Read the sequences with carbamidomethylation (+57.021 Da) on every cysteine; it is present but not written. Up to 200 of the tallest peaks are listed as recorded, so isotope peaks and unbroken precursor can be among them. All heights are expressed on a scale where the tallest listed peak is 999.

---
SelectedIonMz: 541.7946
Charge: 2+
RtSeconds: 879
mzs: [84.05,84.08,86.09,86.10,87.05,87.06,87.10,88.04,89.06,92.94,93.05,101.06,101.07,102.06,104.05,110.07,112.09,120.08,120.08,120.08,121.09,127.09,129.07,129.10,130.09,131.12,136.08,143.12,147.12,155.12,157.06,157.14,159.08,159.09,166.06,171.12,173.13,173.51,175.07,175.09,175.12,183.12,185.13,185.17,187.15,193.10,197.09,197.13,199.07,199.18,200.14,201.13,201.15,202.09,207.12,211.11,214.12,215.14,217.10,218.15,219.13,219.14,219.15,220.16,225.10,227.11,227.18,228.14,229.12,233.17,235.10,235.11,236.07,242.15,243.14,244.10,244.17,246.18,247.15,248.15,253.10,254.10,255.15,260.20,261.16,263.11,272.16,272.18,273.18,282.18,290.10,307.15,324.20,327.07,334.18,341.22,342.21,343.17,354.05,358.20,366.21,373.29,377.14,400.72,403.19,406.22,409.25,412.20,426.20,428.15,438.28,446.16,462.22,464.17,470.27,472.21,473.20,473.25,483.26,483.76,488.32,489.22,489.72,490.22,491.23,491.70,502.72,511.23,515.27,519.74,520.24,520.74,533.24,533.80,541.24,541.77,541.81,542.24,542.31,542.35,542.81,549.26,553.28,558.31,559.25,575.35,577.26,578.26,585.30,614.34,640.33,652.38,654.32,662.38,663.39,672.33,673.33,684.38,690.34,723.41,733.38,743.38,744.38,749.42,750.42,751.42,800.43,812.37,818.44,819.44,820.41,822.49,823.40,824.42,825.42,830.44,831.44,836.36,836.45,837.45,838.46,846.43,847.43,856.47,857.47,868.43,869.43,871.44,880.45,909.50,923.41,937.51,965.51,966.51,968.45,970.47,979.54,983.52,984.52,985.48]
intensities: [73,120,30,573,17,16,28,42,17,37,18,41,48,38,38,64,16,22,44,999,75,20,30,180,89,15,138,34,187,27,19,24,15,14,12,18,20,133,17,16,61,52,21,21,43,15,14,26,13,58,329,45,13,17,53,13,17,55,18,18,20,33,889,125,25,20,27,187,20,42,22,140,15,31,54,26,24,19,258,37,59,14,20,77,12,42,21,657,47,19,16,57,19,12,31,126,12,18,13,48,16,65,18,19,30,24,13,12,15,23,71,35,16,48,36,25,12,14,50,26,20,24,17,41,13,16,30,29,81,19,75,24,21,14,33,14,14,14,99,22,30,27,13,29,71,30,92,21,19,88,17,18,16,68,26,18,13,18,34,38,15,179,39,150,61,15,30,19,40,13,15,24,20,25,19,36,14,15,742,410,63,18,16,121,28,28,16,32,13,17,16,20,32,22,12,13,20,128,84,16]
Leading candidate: VFSSSSDLIK
Confidence in the match: firm, 99%
Mods: none
Molecular formula: C48H79N11O17
Theoretical neutral mass: 1081.5655 Da
Intensity explained: 52%
Cleavages seen: 9 of 9
Taxon: Saccharomyces cerevisiae
Observed mass: 1081.575 Da
Residues the ladder does not order: none
Ions assigned:
120.08	imm(F)
219.15	a2
836.45	y8
86.10	imm(L/I)
837.45	y8 iso1
247.15	b2
147.12	y1
129.10	y1-H2O
749.42	y7
235.11	int. FS
983.52	y9
220.16	a2 iso1
84.08	imm(K-NH3)
130.09	y1-NH3
984.52	y9 iso1
260.20	y2
121.09	imm(F) iso1
662.38	y6
373.29	y3
838.46	y8 iso2
750.42	y7 iso1
199.18	int. LI-CO
207.12	int. FS-CO
483.26	y9-H2O^2+
201.13	int. DL-CO
88.04	imm(D)
818.44	y8-H2O
248.15	b2 iso1
965.51	y9-H2O
334.18	b3
403.19	int. SSDL
575.35	y5
87.10	imm(L/I) iso1
227.18	int. LI
663.39	y6 iso1
483.76	y9-H2O^2+ iso1
966.51	y9-H2O iso1
823.40	b8
229.12	int. DL
488.32	y4
157.06	int. SS-H2O
377.14	int. SSSD
217.10	int. FS-H2O
175.07	int. SS
366.21	y7-H2O^2+
290.10	int. SSD
751.42	y7 iso2
819.44	y8-H2O iso1
342.21	int. DLI

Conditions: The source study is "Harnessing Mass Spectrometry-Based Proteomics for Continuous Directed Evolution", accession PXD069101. Sampled organism(s): Saccharomyces cerevisiae. Sample conditions: method: nano C18 LC, Orbitrap Fusion DDA, label-free. Peptides were generated by digestion with trypsin. These are HCD spectra.